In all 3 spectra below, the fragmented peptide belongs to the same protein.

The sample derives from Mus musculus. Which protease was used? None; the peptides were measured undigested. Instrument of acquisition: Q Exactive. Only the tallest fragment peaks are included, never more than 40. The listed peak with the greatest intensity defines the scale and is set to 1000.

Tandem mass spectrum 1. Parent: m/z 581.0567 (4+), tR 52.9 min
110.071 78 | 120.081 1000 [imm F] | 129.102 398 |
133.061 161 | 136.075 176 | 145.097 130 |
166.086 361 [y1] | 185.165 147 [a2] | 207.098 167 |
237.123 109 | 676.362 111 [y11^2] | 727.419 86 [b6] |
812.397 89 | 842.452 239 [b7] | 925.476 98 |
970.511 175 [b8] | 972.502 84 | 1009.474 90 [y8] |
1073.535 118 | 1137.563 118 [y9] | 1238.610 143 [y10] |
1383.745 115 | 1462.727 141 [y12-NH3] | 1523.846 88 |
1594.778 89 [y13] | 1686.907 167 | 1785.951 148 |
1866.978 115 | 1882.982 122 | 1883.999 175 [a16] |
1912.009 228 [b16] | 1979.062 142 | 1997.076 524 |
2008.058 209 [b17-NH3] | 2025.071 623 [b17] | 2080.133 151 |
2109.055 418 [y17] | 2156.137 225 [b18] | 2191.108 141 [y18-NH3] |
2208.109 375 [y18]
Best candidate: IVRFPNDQLTKDQERALMF
Posterior probability: 0.99

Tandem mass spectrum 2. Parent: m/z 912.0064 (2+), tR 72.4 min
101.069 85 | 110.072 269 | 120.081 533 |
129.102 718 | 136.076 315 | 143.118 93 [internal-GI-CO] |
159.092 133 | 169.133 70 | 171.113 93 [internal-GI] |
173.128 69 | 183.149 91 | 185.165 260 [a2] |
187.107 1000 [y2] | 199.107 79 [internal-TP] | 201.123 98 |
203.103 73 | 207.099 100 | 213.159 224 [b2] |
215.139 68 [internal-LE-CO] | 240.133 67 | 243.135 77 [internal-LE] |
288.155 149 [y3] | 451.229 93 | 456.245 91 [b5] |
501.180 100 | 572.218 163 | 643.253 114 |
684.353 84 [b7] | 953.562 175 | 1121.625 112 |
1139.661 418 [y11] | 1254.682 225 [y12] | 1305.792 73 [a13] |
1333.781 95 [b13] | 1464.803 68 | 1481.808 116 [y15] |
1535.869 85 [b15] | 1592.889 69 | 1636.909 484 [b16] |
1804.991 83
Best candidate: VLEGGIDPILRGLMATPA
Posterior probability: 0.99

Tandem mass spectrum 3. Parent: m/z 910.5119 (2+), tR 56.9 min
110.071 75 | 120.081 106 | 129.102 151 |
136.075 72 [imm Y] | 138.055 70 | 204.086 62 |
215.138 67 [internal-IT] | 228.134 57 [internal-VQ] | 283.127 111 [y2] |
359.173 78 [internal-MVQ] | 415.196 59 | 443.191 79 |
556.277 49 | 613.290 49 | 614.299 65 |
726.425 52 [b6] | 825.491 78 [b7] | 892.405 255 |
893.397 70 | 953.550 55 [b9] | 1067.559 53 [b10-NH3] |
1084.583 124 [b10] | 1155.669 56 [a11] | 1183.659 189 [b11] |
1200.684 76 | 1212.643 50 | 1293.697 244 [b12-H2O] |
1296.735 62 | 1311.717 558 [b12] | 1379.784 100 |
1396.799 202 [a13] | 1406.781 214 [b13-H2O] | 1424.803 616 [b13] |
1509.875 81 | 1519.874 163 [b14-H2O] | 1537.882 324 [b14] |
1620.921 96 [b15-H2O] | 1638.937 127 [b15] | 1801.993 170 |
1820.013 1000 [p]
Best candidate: QEARKIVGAMVQIITY
Posterior probability: 0.99

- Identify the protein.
  Myeloperoxidase (Mpo, P11247).

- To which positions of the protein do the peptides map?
  IVRFPNDQLTKDQERALMF (208-226), QEARKIVGAMVQIITY (418-433), VLEGGIDPILRGLMATPA (512-529).

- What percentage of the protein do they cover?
  The protein has 718 residues and they cover 53 of them (7%).